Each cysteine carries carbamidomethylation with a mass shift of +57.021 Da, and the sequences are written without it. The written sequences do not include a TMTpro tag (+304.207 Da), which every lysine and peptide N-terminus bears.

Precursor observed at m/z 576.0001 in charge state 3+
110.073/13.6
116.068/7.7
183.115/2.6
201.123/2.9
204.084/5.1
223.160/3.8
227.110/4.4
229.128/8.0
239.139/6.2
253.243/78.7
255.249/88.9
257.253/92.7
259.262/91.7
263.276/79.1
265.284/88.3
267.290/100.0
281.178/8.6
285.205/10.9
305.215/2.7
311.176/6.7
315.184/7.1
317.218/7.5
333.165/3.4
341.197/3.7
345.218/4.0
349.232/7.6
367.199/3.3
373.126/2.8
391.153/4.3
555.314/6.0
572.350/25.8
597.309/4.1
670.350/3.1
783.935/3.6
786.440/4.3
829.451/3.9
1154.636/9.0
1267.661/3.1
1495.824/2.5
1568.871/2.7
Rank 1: KCAADLGLNR, 0.60 or other, 0.40
Measured neutral mass: 1724.978 Da
Peak assignments:
* 572.35 = y_5+
* 1154.64 = b_5+
* 555.31 = y_5-NH3+
* 829.45 = y_8+
* 670.35 = y_6-NH3+
* 305.22 = tag ion

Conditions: organism=Cricetulus griseus. Recorded for this sample: run type: fraction series; strain: CHO-K1 GS; material: cells; extract: tryptic peptides, high pH reversed-phase fraction; fraction: fraction 3. Digestion was done with trypsin. Tandem mass spectra were obtained on timsTOF Pro.